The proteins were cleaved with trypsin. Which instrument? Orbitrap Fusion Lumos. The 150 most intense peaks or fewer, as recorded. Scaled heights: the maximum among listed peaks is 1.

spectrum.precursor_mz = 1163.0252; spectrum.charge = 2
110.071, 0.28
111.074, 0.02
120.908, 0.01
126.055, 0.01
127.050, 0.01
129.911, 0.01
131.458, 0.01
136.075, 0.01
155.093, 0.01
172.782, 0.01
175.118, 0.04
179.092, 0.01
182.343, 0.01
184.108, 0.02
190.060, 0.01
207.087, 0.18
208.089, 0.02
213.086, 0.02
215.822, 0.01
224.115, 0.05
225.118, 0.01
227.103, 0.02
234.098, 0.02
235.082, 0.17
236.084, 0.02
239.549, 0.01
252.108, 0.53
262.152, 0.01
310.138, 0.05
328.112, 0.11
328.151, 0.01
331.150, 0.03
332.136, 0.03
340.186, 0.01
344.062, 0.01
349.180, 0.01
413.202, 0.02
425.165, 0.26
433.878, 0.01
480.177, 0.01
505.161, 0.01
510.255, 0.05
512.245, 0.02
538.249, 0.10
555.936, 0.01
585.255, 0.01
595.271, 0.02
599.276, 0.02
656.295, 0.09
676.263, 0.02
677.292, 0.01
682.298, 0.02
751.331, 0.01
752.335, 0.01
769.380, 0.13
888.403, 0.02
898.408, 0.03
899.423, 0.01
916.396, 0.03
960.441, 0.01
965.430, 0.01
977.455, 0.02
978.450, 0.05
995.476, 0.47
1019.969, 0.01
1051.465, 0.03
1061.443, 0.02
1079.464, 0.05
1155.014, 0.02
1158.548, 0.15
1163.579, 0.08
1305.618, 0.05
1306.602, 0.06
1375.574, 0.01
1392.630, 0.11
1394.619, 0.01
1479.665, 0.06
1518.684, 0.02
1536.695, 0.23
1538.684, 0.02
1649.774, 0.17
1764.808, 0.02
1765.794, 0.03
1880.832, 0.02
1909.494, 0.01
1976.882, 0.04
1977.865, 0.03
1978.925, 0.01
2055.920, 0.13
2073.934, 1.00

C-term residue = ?
Residue: arginine (R).

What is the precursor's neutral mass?
2324.036 Da [(m/z − 1.00728) × 2].

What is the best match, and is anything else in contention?
HNPPDDIGSSFYPELGSYSSR (almost certain)

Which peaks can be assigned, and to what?
2073.934: y19, 252.108: b2, 995.476: y9, 110.071: H immonium, 425.165: internal-PPDD, 1536.695: y14, 235.082: b2-17, 1649.774: y15, 1158.548: y10, 769.380: y7, 2055.920: y19-18, 1392.630: y12, 328.112: internal-PDD, 538.249: internal-PPDDI, 656.295: y6, 1479.665: y13, 1305.618: y11, 224.115: a2, 310.138: internal-PPD, 978.450: y9-17, 175.118: y1, 1976.882: b18, 331.150: b3-18, 332.136: b3-17, 898.408: b17-18^2, 916.396: b9-17, 599.276: y5, 595.271: internal-PPDDIG, 1764.808: y16, 236.084: b2-17 iso1, 977.455: y9-18, 227.103: internal-PE, 512.245: y4, 234.098: b2-18, 1518.684: y14-18, 213.086: internal-PD, 676.263: b6, 111.074: H immonium iso1, 136.075: Y immonium, 349.180: y3, 262.152: y2, 340.186: internal-PEL, 225.118: a2 iso1

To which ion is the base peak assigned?
The ion at m/z 2073.934 is y19, corresponding to the last 19 residues (PPDDIGSSFYPELGSYSSR), charge 1+.

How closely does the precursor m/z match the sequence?
That is an error of +0.6 ppm, since the calculated m/z is 1163.0246.

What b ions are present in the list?
b2, b6 and b18.